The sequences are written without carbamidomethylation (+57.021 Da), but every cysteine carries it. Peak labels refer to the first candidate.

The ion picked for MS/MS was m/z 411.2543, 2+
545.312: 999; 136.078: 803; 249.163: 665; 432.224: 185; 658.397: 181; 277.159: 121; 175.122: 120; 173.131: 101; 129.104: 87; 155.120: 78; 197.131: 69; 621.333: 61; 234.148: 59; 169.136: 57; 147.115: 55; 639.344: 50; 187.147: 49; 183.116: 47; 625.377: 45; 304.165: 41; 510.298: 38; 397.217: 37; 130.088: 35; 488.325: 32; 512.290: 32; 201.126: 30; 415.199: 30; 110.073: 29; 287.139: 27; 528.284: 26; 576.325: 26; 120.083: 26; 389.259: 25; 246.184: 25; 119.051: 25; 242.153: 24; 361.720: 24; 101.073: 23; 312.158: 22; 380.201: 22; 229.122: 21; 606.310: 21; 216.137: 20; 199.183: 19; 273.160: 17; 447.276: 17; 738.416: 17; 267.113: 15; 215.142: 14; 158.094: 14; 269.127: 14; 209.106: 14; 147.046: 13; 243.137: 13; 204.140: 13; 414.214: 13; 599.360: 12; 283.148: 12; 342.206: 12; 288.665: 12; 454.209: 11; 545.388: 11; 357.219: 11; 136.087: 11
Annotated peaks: {"y1": 147.115, "y2": 246.184, "y4": 512.290, "y5": 625.377, "b2": 197.131, "b4": 447.276, "b5": 576.325, "b5^2+": 288.665, "y1-H2O": 129.104, "y1-NH3": 130.088, "y3-H2O": 357.219, "a2": 169.136, "immonium H": 110.073}
Candidate sequences: {"[Delta:H(2)C(2)]-VAIHEVK": 0.35}
Observed mass: 820.494 Da

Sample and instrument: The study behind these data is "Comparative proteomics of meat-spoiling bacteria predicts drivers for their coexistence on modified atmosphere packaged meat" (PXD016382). Recorded for this sample: material: bacterial cells; medium: meat simulation medium; time: exponential growth phase. Proteins were subjected to digestion with trypsin. Run on Q Exactive HF-X, fragmented with HCD.